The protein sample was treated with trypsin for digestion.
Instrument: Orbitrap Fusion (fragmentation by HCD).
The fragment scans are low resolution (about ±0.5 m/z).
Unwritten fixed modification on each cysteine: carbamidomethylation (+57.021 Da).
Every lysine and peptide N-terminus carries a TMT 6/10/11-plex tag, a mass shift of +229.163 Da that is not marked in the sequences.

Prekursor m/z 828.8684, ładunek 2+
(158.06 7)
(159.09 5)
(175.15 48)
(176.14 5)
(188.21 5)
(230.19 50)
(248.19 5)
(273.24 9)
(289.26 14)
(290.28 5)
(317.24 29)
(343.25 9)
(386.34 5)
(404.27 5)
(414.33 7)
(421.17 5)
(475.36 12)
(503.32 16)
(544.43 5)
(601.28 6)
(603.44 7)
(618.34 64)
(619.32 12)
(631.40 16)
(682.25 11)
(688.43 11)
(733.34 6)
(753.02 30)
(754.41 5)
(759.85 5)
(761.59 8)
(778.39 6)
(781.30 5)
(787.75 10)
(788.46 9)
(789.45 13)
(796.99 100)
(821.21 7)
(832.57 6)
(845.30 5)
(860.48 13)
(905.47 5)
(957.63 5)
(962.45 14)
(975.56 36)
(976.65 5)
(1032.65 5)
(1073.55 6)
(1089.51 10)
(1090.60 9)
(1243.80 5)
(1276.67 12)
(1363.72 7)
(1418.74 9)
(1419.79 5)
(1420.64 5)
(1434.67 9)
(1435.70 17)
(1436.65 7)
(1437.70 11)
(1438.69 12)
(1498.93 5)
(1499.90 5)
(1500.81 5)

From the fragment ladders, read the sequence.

Precursor m/z 828.8684, charge 2+, neutral mass 1655.722 Da.

y-ion ladder, read starting at the C-terminus, from H2O plus a proton (19.018):
y1 175.15: +156.13 = R
y3 421.17: +246.02 = a mass that would fit D + M, or F + V, or M(+15.99) + V
y? 682.25: +261.08 = a mass that would fit C(+57.02) + T, or F + N, or M(+15.99) + N
Delta (MH+ - last y): 974.48 = an unresolved gap

The b ladder begins at 1.007 (a proton) and is read from the N-terminus:
b1 317.24: +316.23 = S with the terminal +229.16
b2 503.32: +186.08 = W
b3 631.40: +128.08 = Q
b4 688.43: +57.03 = G
b5 789.45: +101.02 = T
b6 860.48: +71.03 = A
b7 975.56: +115.08 = D
b8 1032.65: +57.09 = G
b9 1089.51: +56.86 = G

The complement of y 421.17 lies 147.06 from b 1089.51: maybe F, or M(+15.99)

Partial sequence: SWQGTADGG<gap 147.06><gap 246.02>R.

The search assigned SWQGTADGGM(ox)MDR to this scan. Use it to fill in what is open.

147.06 Da is M(ox), whose residues add up to 147.035.
246.02 Da is MD, whose residues add up to 246.067.
Peptide mass: 1655.723 Da (calculated).

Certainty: 0.95
Assignments:
y1	175.15
y3	421.17
y6	682.25
b1	317.24
b2	503.32
b3	631.40
b4	688.43
b5	789.45
b6	860.48
b7	975.56
b8	1032.65
b9	1089.51
y1-NH3	158.06
y2-NH3	273.24
y3-NH3	404.27
b7-H2O	957.63
a1	289.26
a2	475.36
a3	603.44
a5	761.59
a6	832.57
b7 iso1	976.65
b9 iso1	1090.60